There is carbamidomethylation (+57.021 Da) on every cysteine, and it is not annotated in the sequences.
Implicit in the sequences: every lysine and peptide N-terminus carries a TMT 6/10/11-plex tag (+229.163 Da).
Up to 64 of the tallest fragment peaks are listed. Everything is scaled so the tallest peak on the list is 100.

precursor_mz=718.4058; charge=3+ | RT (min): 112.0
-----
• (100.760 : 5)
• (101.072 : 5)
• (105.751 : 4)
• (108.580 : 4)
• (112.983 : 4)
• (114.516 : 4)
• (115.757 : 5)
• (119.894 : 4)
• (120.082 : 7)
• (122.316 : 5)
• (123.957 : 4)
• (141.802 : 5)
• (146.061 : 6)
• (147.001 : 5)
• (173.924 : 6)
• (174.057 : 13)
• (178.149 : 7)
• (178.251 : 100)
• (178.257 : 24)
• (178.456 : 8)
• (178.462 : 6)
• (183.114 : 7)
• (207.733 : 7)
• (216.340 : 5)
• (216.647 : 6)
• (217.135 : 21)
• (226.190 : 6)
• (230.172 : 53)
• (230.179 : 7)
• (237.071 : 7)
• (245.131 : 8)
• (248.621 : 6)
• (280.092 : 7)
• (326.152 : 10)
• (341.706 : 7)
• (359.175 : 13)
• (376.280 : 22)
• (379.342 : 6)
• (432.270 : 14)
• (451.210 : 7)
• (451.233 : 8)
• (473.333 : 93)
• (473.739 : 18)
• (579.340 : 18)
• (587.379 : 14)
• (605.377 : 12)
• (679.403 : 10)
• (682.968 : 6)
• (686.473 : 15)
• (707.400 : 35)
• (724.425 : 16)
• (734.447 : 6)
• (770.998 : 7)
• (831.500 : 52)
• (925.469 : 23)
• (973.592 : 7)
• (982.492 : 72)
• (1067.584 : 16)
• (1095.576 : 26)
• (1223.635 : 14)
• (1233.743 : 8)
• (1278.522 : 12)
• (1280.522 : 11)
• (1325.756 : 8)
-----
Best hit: TTFQW(+31.99)GIQVPFNPK
Conf.: highly likely, 90%
Modifications: dioxidation on W5; Error: +10.8 ppm; Bonds covered: 12 of 13; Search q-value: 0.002; Protein's organism: Desulfitobacterium hafniense; Order taken from the database: T1-T2
Matched peaks:
- imm Q, 101.072
- imm F, 120.082
- int. PF-CO, 217.135
- whole tag, 230.172
- int. PF, 245.131
- int. PFN, 359.175
- y1+, 376.280
- b2+, 432.270
- y2+, 473.333
- b3+, 579.340
- y3+, 587.379
- a4+, 679.403
- b4+, 707.400
- y4+, 734.447
- y5+, 831.500
- b5+, 925.469
- b6+, 982.492
- a7+, 1067.584
- b7+, 1095.576
- b8+, 1223.635

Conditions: Sample origin: Desulfitobacterium hafniense DCB-2. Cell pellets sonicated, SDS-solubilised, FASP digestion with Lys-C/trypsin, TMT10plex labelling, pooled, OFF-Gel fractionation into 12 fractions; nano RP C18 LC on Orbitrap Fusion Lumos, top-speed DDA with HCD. The sample was digested using trypsin. Spectra were recorded on Orbitrap Fusion Lumos using HCD fragmentation.